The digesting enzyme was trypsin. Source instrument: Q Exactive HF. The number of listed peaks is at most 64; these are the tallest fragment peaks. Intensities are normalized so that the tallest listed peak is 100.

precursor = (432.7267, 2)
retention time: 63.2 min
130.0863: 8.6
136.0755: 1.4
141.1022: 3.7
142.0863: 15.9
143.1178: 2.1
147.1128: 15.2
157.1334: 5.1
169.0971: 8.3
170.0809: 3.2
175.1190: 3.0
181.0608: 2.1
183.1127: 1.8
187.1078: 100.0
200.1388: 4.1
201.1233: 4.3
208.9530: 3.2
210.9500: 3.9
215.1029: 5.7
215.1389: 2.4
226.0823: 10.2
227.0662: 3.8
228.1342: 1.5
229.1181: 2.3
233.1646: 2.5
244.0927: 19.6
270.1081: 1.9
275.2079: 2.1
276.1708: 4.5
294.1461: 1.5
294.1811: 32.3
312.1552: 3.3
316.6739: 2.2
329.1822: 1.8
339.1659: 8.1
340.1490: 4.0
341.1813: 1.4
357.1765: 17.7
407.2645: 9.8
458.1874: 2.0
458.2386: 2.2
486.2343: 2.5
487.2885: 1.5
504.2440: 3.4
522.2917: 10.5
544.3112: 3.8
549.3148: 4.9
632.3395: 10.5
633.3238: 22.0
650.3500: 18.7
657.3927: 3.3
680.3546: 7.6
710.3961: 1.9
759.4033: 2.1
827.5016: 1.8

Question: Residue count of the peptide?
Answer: It has 7 residues.

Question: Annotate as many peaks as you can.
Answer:
* 187.1078 = a2
* 294.1811 = y2
* 633.3238 = y5-NH3
* 244.0927 = int(QD)
* 650.3500 = y5
* 357.1765 = int(QDI)
* 147.1128 = y1
* 632.3395 = y5-H2O
* 522.2917 = y4
* 407.2645 = y3
* 130.0863 = y1-NH3
* 215.1029 = b2
* 276.1708 = y2-H2O
* 201.1233 = int(DI-CO)
* 200.1388 = int(VQ-CO)
* 504.2440 = int(QDIF)
* 229.1181 = int(DI)
* 316.6739 = y5-H2O^2+
* 458.1874 = b4
* 228.1342 = int(VQ)

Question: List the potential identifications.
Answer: DVQDIFK, 99%

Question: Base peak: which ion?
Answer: The signal at m/z 187.1078 corresponds to a2, namely the first 2 residues (DV), charge 1+, minus CO.

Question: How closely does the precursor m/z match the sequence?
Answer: By calculation the m/z is 432.7267, which means an error of 0.0 ppm.

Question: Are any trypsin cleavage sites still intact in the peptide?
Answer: Missed sites: 0.

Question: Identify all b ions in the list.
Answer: b2 and b4.